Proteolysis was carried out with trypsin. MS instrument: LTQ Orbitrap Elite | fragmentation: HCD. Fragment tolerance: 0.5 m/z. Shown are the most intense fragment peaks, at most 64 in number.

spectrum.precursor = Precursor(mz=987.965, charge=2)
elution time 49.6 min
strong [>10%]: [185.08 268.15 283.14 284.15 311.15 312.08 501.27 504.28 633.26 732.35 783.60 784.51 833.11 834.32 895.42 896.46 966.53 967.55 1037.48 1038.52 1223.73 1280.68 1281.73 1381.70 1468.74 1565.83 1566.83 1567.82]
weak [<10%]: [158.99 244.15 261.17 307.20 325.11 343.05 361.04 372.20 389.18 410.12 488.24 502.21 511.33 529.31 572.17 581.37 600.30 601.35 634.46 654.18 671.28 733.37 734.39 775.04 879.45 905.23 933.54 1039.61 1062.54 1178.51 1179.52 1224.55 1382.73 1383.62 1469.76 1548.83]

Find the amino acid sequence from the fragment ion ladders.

The precursor has m/z 987.965 and charge 2+, which gives a neutral mass of 1973.915 Da.

With water plus a proton (19.018) as the starting point, the y ladder from the C-terminus reads:
y2 261.17: +242.15 = a gap that fits E + L/I, or K/Q + N (order open)
y3 389.18: +128.01 = K/Q
y4 504.28: +115.10 = D
y5 633.26: +128.98 = E
y6 732.35: +99.09 = V
y7 895.42: +163.07 = Y
y8 966.53: +71.11 = A
y9 1037.48: +70.95 = A
y10 1223.73: +186.25 = W
y11 1280.68: +56.95 = G
y12 1381.70: +101.02 = T
y13 1468.74: +87.04 = S
y14 1565.83: +97.09 = P
What is left from the last y ion to MH+: 409.09 = a stretch that the mass alone does not identify

With a proton (1.007) as the starting point, the b ladder from the N-terminus reads:
b2 311.15: +310.14 = a gap that fits F + Y, or M(+15.99) + Y (order open)
b3 410.12: +98.97 = V

These singly charged ions give only part of the sequence: [310.14 Da]VPSTGWAAYVED(K/Q)[242.15 Da].

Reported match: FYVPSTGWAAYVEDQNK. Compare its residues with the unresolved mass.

- FY: calculated 310.132, observed 310.14
- NK: calculated 242.138, observed 242.15
The peptide's calculated mass is 1973.916 Da.

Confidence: 0.99
Assignments: 261.17 y2 | 389.18 y3 | 504.28 y4 | 633.26 y5 | 732.35 y6 | 895.42 y7 | 966.53 y8 | 1037.48 y9 | 1223.73 y10 | 1280.68 y11 | 1381.70 y12 | 1468.74 y13 | 1565.83 y14 | 783.60 y14(2+) | 833.11 y15(2+) | 311.15 b2 | 410.12 b3 | 244.15 y2-NH3 | 372.20 y3-NH3 | 1548.83 y14-NH3 | 1062.54 b10-H2O | 283.14 a2 | 158.99 immonium W | 634.46 y5 iso1 | 733.37 y6 iso1 | 896.46 y7 iso1 | 967.55 y8 iso1 | 1038.52 y9 iso1 | 1224.55 y10 iso1 | 1281.73 y11 iso1 | 1382.73 y12 iso1 | 1469.76 y13 iso1 | 1566.83 y14 iso1